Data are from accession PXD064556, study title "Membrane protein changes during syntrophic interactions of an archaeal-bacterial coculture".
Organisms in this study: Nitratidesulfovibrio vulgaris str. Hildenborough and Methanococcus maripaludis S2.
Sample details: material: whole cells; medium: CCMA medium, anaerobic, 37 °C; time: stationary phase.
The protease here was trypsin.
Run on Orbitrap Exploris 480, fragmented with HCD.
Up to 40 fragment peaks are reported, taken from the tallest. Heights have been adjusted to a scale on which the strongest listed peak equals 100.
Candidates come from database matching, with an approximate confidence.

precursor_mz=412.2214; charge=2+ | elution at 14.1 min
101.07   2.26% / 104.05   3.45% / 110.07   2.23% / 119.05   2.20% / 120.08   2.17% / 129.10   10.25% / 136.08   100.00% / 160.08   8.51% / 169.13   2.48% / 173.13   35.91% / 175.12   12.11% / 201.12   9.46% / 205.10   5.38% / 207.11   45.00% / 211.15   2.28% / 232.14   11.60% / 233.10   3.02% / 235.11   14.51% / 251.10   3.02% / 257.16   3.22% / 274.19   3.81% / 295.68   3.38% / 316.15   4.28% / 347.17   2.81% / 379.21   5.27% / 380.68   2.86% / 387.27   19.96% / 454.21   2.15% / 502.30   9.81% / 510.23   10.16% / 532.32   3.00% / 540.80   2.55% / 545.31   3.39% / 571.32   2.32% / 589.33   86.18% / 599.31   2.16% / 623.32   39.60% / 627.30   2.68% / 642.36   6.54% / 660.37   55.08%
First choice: YASDLVR
Conf.: almost certain
Precursor error: +5.7 ppm | Intensity explained: 66% | Bonds covered: 6 of 6 | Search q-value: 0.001 | Measured neutral mass: 822.428 Da | Stretches of unproven order: none
Peak annotations: 175.12 y1, 274.19 y2, 387.27 y3, 502.30 y4, 589.33 y5, 660.37 y6, 235.11 b2, 257.16 y2-NH3, 571.32 y5-H2O, 642.36 y6-H2O, 207.11 a2, 316.15 internal SDL, 136.08 imm(Y)